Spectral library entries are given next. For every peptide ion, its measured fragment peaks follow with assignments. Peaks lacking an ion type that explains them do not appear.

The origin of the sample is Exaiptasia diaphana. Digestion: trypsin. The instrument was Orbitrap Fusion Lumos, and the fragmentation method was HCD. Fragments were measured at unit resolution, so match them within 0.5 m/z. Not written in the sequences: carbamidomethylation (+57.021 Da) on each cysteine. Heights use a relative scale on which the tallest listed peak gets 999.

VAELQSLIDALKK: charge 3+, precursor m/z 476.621
129.11	442	y1-H2O
143.06	776	a2
147.07	249	y1
171.10	585	b2
275.14	302	y2
300.10	331	b3
413.18	216	b4
459.23	400	y4
508.28	170	y9(2+)
565.01	384	y10(2+)
574.31	676	y5
575.25	266	y5 13C
629.26	208	y11(2+)
664.98	506	y12(2+)
687.38	828	y6
688.34	317	y6 13C
800.40	349	y7
801.42	168	y7 13C
887.42	999	y8
888.43	565	y8 13C
1015.47	376	y9
1016.47	211	y9 13C
Estimated confidence: 99%

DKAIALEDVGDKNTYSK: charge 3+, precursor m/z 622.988
129.09	999	y1-H2O
147.06	187	y1
226.05	390	b2-H2O
234.08	213	y2
244.02	298	b2
315.14	292	b3
506.39	426	y9(2+)
617.11	355	precursor-H2O(3+)
628.44	185	b12(2+) or y11(2+)
684.90	607	y12(2+)
720.46	926	y13(2+)
740.33	227	y6
776.96	614	y14(2+)
812.51	770	y15(2+)
856.31	261	b8
912.34	578	y8
913.27	257	y8 13C
1126.41	225	y10
1255.40	200	y11
Estimated confidence: 99%